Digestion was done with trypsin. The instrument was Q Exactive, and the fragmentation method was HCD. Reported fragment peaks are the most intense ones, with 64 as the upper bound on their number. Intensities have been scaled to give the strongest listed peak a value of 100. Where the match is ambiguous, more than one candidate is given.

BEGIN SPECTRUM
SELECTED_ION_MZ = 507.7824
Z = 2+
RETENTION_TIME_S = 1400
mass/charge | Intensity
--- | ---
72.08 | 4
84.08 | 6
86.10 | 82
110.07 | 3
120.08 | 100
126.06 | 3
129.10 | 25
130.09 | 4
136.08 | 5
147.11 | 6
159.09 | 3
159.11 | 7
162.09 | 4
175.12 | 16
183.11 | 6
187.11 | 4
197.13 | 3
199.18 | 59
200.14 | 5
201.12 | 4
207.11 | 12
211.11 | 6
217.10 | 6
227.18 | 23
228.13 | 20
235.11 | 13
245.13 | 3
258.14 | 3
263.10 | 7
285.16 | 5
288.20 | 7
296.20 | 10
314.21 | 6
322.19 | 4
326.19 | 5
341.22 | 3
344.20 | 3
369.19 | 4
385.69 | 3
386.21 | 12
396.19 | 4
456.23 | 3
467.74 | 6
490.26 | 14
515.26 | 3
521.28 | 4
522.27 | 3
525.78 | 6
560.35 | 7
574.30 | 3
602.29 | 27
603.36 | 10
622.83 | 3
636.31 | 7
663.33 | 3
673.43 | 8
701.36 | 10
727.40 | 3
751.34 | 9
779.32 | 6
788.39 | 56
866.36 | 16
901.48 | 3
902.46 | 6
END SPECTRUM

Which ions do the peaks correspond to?
y1 +R (175.12), y3 +PN (386.21), y4 +E (515.26), y5 +S (602.29), y6 +V (701.36), y7 +S (788.39), y8 +L (901.48), b2 +LL (227.18), b3 +S (314.21), y3-NH3 (369.19), y7-H2O++ (385.69), b3-H2O (296.20), a2 (199.18), internal SV-CO (159.11), internal LS-H2O (183.11), internal SV (187.11), internal LS (201.12), immonium V (72.08), immonium L/I (86.10)

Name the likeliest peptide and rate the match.
- LLSVSEPNR (99%)

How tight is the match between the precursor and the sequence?
Theory gives m/z 507.7826; the error is then -0.3 ppm.